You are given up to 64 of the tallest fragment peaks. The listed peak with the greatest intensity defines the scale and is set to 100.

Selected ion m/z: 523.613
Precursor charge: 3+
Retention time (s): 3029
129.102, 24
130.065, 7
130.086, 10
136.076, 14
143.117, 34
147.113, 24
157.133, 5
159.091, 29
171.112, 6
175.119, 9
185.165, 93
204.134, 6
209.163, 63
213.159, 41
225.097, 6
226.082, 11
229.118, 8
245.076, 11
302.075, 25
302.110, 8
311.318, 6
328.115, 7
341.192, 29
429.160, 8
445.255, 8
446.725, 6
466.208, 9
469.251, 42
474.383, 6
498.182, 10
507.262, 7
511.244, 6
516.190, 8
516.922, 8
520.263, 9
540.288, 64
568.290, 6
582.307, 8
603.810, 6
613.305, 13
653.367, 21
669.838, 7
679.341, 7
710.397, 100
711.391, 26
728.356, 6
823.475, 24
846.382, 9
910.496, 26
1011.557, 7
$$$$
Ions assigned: 147.113 [y1]; 204.134 [y2]; 341.192 [y3]; 469.251 [y5]; 540.288 [y6]; 653.367 [y7]; 710.397 [y8]; 823.475 [y9]; 1011.557 [y11]; 213.159 [b2]; 129.102 [y1-H2O]; 130.086 [y1-NH3]; 669.838 [y14-H2O^2]; 185.165 [a2]; 143.117 [int. IG-CO]; 171.112 [int. IG]; 229.118 [int. VE]; 245.076 [int. ED]
Best hit: IVEDTTSIGIAGAHGK (high)
Modified residues: none | Formula: C67H113N19O24 | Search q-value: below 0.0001 | Source protein: UDP-N-acetylmuramate--L-alanine ligase (murC, A0A3S6QPZ9) | Protein positions: 100-115 | Species: Liquorilactobacillus hordei

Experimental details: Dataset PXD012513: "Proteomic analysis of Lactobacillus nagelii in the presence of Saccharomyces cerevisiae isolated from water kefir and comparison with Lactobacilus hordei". Sample details: organism: Liquorilactobacillus hordei; strain: TMW 1.1822; material: whole culture cells; treatment: none (single culture); time: 10 hour; medium: water kefir medium. Digestion was done with trypsin. Acquisition details: instrument Q Exactive HF, fragmentation HCD.